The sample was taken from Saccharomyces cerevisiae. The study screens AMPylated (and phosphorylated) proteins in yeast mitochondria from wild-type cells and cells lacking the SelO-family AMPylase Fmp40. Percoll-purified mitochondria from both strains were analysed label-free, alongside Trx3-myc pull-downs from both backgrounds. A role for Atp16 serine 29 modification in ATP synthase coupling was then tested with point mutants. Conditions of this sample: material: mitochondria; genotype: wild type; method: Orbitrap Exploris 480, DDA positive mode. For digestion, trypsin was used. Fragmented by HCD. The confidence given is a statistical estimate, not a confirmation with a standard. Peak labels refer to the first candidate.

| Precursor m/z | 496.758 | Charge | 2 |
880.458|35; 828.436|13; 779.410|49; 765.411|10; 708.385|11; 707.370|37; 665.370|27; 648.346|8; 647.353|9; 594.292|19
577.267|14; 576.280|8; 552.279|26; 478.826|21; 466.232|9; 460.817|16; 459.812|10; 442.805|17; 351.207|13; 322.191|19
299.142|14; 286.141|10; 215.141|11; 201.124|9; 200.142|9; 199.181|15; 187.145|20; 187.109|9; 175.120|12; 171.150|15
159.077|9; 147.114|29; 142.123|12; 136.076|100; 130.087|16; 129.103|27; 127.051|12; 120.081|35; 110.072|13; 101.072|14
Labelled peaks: 101.072 = imm. Q; 120.081 = imm. F; 129.103 = y1-H2O; 130.087 = y1-NH3; 147.114 = y1; 286.141 = b3; 351.207 = y3; 466.232 = y4; 576.280 = y5-H2O; 577.267 = y5-NH3; 594.292 = y5; 707.370 = y6
Best candidate: GDIIQDGFK, probability 99%
PTMs: none; Chemical formula: C44H69N11O15; Calculated mass: 991.4975 Da; Matched intensity: 30%; Backbone bonds with an ion: 5 of 8; Protein match: Putative lipoate-protein ligase A (AIM22, P47051); Location: 241-249